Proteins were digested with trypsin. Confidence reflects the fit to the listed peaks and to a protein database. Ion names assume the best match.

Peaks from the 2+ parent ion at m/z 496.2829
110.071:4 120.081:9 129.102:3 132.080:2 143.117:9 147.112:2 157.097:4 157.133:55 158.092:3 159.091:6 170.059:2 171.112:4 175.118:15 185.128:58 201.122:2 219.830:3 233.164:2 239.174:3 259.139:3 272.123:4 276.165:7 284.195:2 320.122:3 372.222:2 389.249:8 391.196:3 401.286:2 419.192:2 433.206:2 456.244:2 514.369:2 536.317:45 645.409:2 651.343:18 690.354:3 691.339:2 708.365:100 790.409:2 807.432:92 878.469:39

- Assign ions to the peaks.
    175.12 y1 +R
  276.17 y2 +T
  389.25 y3 +L
  536.32 y4 +F
  651.34 y5 +D
  708.37 y6 +G
  807.43 y7 +V
  878.47 y8 +A
  185.13 b2 +LA
  284.20 b3 +V
  456.24 b5 +GD
  158.09 y1-NH3
  259.14 y2-NH3
  372.22 y3-NH3
  690.35 y6-H2O
  691.34 y6-NH3
  790.41 y7-NH3
  157.13 a2
  129.10 VG-CO internal
  143.12 AV-CO internal
  157.10 VG internal
  171.11 AV internal
  272.12 VGD internal
  320.12 GDF internal
  419.19 VGDF internal
  433.21 GDFL internal
  120.08 imm. F

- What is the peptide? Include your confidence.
  1. LAVGDFLTR	high, 99%

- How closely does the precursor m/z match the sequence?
  The error is +1.4 ppm relative to the theoretical m/z of 496.2822.

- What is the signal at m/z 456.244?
  You are looking at b5 at m/z 456.244, which corresponds to the first 5 residues (LAVGD), charge 1+.